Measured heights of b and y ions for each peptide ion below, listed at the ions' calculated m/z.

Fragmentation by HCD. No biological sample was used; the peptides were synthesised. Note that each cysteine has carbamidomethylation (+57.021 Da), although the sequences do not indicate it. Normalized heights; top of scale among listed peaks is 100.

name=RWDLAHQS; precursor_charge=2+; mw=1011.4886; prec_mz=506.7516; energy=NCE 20
(234.108,20.0) [y2]
(343.188,0.7) [b2]
(371.167,8.3) [y3]
(390.201,12.2) [b6^2]
(442.204,1.8) [y4]
(454.230,100.0) [b7^2]
(458.215,8.3) [b3]
(555.289,5.9) [y5]
(571.299,2.4) [b4]
(642.336,10.7) [b5]
(670.315,0.6) [y6]
(779.395,30.3) [b6]
(856.395,0.9) [y7]
END

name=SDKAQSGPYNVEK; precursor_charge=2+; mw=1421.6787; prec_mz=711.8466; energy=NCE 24
(147.113,22.6) [y1]
(203.066,4.0) [b2]
(276.155,29.2) [y2]
(331.161,21.9) [b3]
(375.224,14.9) [y3]
(402.198,44.8) [b4]
(489.267,8.3) [y4]
(530.257,52.1) [b5]
(574.273,5.6) [b11^2]
(610.817,94.1) [y11^2]
(617.289,28.1) [b6]
(638.794,5.5) [b12^2]
(668.331,10.6) [y12^2]
(674.310,12.0) [b7]
(749.383,26.4) [y6]
(806.404,58.4) [y7]
(893.436,100.0) [y8]
(934.427,7.5) [b9]
(1021.495,51.6) [y9]
(1048.469,10.5) [b10]
(1092.532,77.9) [y10]
(1147.538,21.9) [b11]
(1276.580,26.7) [b12]
END

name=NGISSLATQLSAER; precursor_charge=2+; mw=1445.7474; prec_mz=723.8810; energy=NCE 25
(172.072,24.2) [b2]
(175.119,3.5) [y1]
(285.156,52.7) [b3]
(304.162,3.6) [y2]
(372.188,8.7) [b4]
(375.199,7.6) [y3]
(402.714,0.4) [y7^2]
(459.220,2.9) [b5]
(462.231,15.1) [y4]
(494.775,0.7) [y9^2]
(538.291,0.5) [y10^2]
(572.304,4.3) [b6]
(575.315,11.8) [y5]
(581.807,1.6) [y11^2]
(638.349,2.4) [y12^2]
(643.341,3.8) [b7]
(666.859,0.6) [y13^2]
(703.373,11.0) [y6]
(744.389,1.4) [b8]
(804.421,37.4) [y7]
(872.447,1.7) [b9]
(875.458,57.2) [y8]
(985.531,3.3) [b10]
(988.542,18.3) [y9]
(1072.563,1.4) [b11]
(1075.574,23.7) [y10]
(1162.606,100.0) [y11]
(1272.643,0.3) [b13]
(1275.690,1.7) [y12]
END

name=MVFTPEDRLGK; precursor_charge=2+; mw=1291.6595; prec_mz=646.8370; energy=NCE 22
(147.113,3.1) [y1]
(204.134,2.9) [y2]
(231.116,55.1) [b2]
(317.218,1.7) [y3]
(378.185,27.6) [b3]
(407.725,18.8) [y7^2]
(458.248,16.0) [y8^2]
(473.319,8.5) [y4]
(479.232,37.1) [b4]
(531.783,95.4) [y9^2]
(573.784,0.9) [b10^2]
(581.317,15.0) [y10^2]
(588.346,4.4) [y5]
(705.328,1.2) [b6]
(814.442,100.0) [y7]
(820.355,2.7) [b7]
(915.489,27.8) [y8]
(1062.558,42.8) [y9]
(1089.540,2.8) [b9]
(1146.561,2.5) [b10]
(1161.626,2.3) [y10]
END

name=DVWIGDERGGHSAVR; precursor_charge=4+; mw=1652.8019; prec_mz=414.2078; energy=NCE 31
(175.119,11.4) [y1]
(215.103,8.3) [b2]
(274.187,3.6) [y2]
(285.161,1.9) [y5^2]
(323.506,12.6) [y9^3]
(345.224,5.0) [y3]
(361.848,0.7) [y10^3]
(380.855,10.0) [y11^3]
(401.182,1.9) [b3]
(418.550,10.6) [y12^3]
(420.233,6.9) [y8^2]
(432.257,13.6) [y4]
(484.755,63.5) [y9^2]
(542.268,8.3) [y10^2]
(570.779,100.0) [y11^2]
(571.287,54.3) [b5]
(627.321,38.2) [y12^2]
(683.358,4.4) [y7]
END

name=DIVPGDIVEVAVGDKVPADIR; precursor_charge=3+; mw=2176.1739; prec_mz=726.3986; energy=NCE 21
(175.119,0.2) [y1]
(229.118,35.8) [b2]
(286.164,0.2) [y5^2]
(288.203,4.3) [y2]
(328.187,21.7) [b3]
(399.745,0.1) [y7^2]
(425.239,0.5) [b4]
(482.261,0.3) [b5]
(485.769,0.1) [y9^2]
(571.320,1.3) [y5]
(670.388,0.2) [y6]
(684.878,0.2) [y13^2]
(710.372,0.3) [b7]
(734.412,1.1) [y14^2]
(790.954,0.6) [y15^2]
(798.483,0.2) [y7]
(848.467,0.6) [y16^2]
(876.978,2.4) [y17^2]
(925.505,100.0) [y18^2]
(970.532,0.3) [y9]
(975.039,10.2) [y19^2]
(1069.600,0.1) [y10]
(1140.637,0.2) [y11]
END

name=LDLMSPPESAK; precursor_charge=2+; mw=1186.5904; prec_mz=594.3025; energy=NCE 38
(147.113,8.1) [y1]
(218.150,2.9) [y2]
(229.118,43.2) [b2]
(305.182,11.7) [y3]
(314.669,3.4) [y6^2]
(342.202,19.6) [b3]
(434.225,2.4) [y4]
(531.277,29.7) [y5]
(628.330,100.0) [y6]
(715.362,57.7) [y7]
(846.403,18.0) [y8]
(959.487,6.3) [y9]
(1074.514,5.6) [y10]
END

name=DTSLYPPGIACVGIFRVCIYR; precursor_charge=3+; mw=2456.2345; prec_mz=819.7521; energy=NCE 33
(175.119,10.6) [y1]
(217.082,5.3) [b2]
(304.114,6.8) [b3]
(417.198,8.7) [b4]
(580.261,3.3) [b5]
(757.392,5.6) [y12^2]
(842.445,5.7) [y14^2]
(890.971,22.1) [y15^2]
(939.497,100.0) [y16^2]
(1021.029,21.3) [y17^2]
(1077.571,3.8) [y18^2]
END

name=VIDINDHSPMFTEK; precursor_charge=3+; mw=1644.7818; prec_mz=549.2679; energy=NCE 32
(147.113,28.0) [y1]
(213.160,23.3) [b2]
(276.155,11.7) [y2]
(328.187,17.9) [b3]
(376.686,1.7) [y6^2]
(377.203,22.9) [y3]
(488.731,9.4) [y8^2]
(524.271,13.5) [y4]
(546.245,5.4) [y9^2]
(603.266,28.7) [y10^2]
(655.312,3.1) [y5]
(659.808,27.8) [y11^2]
(717.322,100.0) [y12^2]
(752.365,35.8) [y6]
(773.864,37.8) [y13^2]
(839.397,24.1) [y7]
(976.456,11.6) [y8]
(1091.483,6.9) [y9]
(1205.526,6.9) [y10]
END

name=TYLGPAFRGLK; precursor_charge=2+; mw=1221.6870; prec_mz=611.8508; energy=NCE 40
(147.113,29.2) [y1]
(260.197,6.4) [y2]
(265.118,81.6) [b2]
(317.218,2.8) [y3]
(394.742,26.2) [y7^2]
(423.253,26.3) [y8^2]
(479.795,6.1) [y9^2]
(620.388,10.2) [y5]
(691.425,15.1) [y6]
(788.478,38.6) [y7]
(845.499,100.0) [y8]
(958.583,52.4) [y9]
END

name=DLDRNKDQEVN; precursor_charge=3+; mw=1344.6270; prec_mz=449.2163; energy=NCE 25
(133.061,100.0) [y1]
(229.118,15.0) [b2]
(232.129,5.0) [y2]
(344.145,2.3) [b3]
(429.209,8.1) [b7^2]
(493.239,18.8) [b8^2]
(500.246,7.6) [b4]
(501.752,2.4) [y8^2]
(557.760,84.5) [b9^2]
(559.265,15.9) [y9^2]
(607.294,72.6) [b10^2]
(614.289,7.7) [b5]
(615.807,1.3) [y10^2]
(742.384,6.1) [b6]
(857.411,6.5) [b7]
(985.470,9.4) [b8]
(1114.512,1.5) [b9]
END

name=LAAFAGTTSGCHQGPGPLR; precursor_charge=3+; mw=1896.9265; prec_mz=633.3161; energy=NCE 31
(175.119,15.3) [y1]
(185.128,96.2) [b2]
(256.166,52.2) [b3]
(288.203,2.3) [y2]
(385.256,5.0) [y3]
(403.234,6.4) [b4]
(431.238,4.8) [y8^2]
(442.277,3.1) [y4]
(474.271,2.3) [b5]
(511.253,3.0) [y9^2]
(539.330,19.7) [y5]
(539.764,8.7) [y10^2]
(583.280,18.4) [y11^2]
(596.352,48.9) [y6]
(633.804,33.1) [y12^2]
(684.328,20.8) [y13^2]
(712.839,96.8) [y14^2]
(724.410,24.4) [y7]
(748.357,100.0) [y15^2]
(821.891,42.3) [y16^2]
(857.410,40.7) [y17^2]
(861.469,16.2) [y8]
(892.928,16.7) [y18^2]
(1021.500,6.0) [y9]
(1078.521,14.8) [y10]
(1165.553,15.1) [y11]
(1266.601,7.5) [y12]
(1367.648,1.9) [y13]
(1424.670,3.6) [y14]
(1495.707,1.0) [y15]
END